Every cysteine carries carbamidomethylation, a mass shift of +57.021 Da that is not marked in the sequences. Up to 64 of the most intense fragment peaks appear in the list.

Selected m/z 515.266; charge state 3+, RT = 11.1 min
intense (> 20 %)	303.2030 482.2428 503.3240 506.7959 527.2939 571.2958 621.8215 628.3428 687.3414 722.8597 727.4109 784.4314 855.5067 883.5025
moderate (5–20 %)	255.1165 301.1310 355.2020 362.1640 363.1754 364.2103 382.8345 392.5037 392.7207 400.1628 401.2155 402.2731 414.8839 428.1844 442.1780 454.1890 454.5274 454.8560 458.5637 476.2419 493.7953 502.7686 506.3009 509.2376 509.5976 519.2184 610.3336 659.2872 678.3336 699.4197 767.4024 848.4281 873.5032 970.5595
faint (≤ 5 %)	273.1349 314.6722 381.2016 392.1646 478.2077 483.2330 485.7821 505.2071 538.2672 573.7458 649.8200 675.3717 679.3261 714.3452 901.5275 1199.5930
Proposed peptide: VAMTHRPGGVYEAR
Confidence: high, 99%
Not ruled out: none close
Modifications: none
Elemental formula: C66H106N22O19S
Bonds covered: 8 of 13
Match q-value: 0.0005
From protein: 1,4-alpha-glucan branching enzyme GlgB (glgB, Q1D654)
Position in protein: 60-73
Organism: Myxococcus xanthus
Neutral mass: 1542.776 Da
Residues the ladder does not order: P7-V10, Y11-E12, A13-R14
Fragment assignments: y(4) (538.27), y(8) (848.43), y(9)(2+) (502.77), y(10)(2+) (571.30), y(11)(2+) (621.82), y(11)(3+) (414.88), y(12)(2+) (687.34), y(12)(3+) (458.56), y(13)(2+) (722.86), y(13)(3+) (482.24), b(12)(2+) (649.82), y(12)-H2O(2+) (678.33), y(13)-NH3(2+) (714.35)
Looks chimeric with: RVVGDTVGVK, 2+, precursor 515.31. Ions: y(3) (303.20), y(4) (402.27), b(5) (527.29), b(6) (628.34), y(7) (675.37), b(7) (727.41), b(8) (784.43), y(9) (873.50), b(9) (883.50)

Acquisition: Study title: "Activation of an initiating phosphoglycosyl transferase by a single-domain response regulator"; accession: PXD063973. In terms of species, the sample is from Myxococcus xanthus DK 1622. Sample details: strain: DK1622 background; material: cells. Protease used: trypsin. MS2 spectra: HCD, acquired on Orbitrap Exploris 480.